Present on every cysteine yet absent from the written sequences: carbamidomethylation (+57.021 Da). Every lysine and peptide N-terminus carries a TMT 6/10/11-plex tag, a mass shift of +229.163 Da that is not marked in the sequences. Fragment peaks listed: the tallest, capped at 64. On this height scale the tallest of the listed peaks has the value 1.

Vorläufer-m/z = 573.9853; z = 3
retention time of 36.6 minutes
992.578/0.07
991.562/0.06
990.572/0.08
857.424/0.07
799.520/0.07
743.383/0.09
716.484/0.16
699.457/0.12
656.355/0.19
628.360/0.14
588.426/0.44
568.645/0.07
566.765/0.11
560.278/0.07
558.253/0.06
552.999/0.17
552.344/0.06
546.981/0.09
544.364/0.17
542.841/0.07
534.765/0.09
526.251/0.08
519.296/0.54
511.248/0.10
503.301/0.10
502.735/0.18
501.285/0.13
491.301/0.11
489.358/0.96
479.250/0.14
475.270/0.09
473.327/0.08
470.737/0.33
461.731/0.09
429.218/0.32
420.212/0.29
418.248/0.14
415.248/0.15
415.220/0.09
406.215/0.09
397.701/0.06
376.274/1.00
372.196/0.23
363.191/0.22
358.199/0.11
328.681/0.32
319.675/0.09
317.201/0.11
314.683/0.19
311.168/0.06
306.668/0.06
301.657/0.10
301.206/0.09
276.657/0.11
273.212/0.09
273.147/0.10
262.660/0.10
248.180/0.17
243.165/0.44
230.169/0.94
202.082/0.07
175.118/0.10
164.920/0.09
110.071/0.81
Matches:
1. STTHSNM(+15.99)QVIK (confident, 99%)
Mods: oxidation on M7 | Chemical formula: C67[13C]8H128N18[15N]2O23S | Calculated mass: 1718.9391 Da | Bond coverage: 10 of 10 | Protein match: Pyrin and HIN domain-containing protein 1 (Pyhin1, Q8BV49) | Taxon: Mus musculus | Residues the ladder does not order: none
Peak labels: 376.274: y1, 489.358: y2, 230.169: intact tag, 110.071: imm(H), 519.296: b3, 588.426: y3, 328.681: b4^2, 429.218: b6^2, 420.212: b6-18^2, 372.196: b5^2, 363.191: b5-18^2, 656.355: b4, 502.735: b7^2, 716.484: y4, 418.248: b2, 628.360: a4, 501.285: b3-18, 699.457: y4-17, 566.765: b8^2, 317.201: b1, 491.301: a3, 743.383: b5, 319.675: b4-18^2, 799.520: y5-64, 857.424: b6, 202.082: internal SN, 558.253: b8-17^2

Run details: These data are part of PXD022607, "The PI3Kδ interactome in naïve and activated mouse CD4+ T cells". The sample analysed here came from Mus musculus. The sample: material: CD4+ T cell blasts; extract: streptavidin affinity purification; mixed: p110δ-AviTag vs control pull-down, unstimulated vs TCR-stimulated. The sample was digested using trypsin. Instrument: Q Exactive Plus; fragmentation: HCD.